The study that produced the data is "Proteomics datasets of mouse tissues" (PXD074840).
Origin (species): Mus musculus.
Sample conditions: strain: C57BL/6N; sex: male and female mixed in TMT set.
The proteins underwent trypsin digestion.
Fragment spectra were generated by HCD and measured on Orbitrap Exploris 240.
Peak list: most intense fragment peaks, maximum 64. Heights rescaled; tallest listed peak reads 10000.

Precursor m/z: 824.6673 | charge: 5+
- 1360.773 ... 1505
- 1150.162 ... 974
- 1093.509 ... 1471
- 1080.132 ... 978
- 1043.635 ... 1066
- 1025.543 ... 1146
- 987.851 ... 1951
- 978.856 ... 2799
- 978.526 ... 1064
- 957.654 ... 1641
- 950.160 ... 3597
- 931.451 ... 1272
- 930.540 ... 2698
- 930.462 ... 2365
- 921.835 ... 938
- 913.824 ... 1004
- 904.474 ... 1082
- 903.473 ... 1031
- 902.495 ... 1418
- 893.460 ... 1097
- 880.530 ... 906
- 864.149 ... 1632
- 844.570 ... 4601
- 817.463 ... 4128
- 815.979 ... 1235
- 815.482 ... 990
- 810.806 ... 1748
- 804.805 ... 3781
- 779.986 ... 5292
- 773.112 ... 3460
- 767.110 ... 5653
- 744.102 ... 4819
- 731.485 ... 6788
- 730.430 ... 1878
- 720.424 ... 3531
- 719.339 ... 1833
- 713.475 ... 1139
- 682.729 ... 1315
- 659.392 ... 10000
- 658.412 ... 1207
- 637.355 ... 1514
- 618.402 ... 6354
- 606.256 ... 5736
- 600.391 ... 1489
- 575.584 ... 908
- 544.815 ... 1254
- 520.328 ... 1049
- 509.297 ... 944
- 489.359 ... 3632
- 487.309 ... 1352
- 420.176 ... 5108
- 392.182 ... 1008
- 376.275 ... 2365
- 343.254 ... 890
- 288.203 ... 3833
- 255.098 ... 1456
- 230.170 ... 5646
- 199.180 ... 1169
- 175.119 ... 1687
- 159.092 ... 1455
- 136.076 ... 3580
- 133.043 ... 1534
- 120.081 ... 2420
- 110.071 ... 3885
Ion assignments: imm. H 110.071, imm. F 120.081, imm. C(cam) 133.043, tag ion 230.170, b1 343.254, int. EK[TMT6plex] 487.309, y2 489.359, b7 2+ 509.297, b10 3+ 520.328, b8 2+ 544.815, y3-H2O 600.391, y3 618.402, b15 3+ 682.729, y4-H2O 713.475, b16 3+ 720.424, y4 731.485, b17 3+ 744.102, b18 3+ 773.112, b10 2+ 779.986, b19 3+ 810.806, y5 844.570, b20 3+ 864.149, b6 880.530, b21 3+ 902.495, y6 957.654, b25 3+ 978.526, b25 3+ isotope 978.856, b16 2+ 1080.132, b18-H2O 2+ 1150.162
Candidates, best first: {"[TMT6plex]-IVVHMAHALK[TMT6plex]PGEFGLASIC[Carbamidomethyl]N[Deamidated]GGGGASALLIEK[TMT6plex]L": "moderate, 80%"}
Neutral mass: 4118.300 Da